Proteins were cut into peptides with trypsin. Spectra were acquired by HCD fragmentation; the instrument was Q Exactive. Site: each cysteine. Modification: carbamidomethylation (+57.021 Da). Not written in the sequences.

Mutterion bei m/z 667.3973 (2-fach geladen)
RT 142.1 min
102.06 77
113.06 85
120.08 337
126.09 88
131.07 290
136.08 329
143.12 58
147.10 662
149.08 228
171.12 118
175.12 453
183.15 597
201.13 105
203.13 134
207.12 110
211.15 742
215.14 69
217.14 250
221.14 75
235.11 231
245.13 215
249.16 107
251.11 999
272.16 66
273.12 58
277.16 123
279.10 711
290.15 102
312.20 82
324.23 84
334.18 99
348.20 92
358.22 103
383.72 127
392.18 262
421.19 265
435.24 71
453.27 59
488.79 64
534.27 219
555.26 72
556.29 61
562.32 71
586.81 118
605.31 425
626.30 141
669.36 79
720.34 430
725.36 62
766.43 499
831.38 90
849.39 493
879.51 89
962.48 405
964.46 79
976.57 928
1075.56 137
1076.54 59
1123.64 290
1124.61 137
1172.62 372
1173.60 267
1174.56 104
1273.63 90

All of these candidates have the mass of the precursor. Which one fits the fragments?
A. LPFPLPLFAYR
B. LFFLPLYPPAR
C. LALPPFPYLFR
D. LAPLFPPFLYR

A

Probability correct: 0.99
Fragment ions: 120.08 is imm(F) | 136.08 is imm(Y) | 175.12 is y1 | 183.15 is a2 | 211.15 is b2 | 324.23 is int(LPL) | 383.72 is y6(2+) | 488.79 is y8(2+) | 556.29 is y4 | 562.32 is y9(2+) | 766.43 is y6 | 879.51 is y7 | 976.57 is y8 | 1123.64 is y9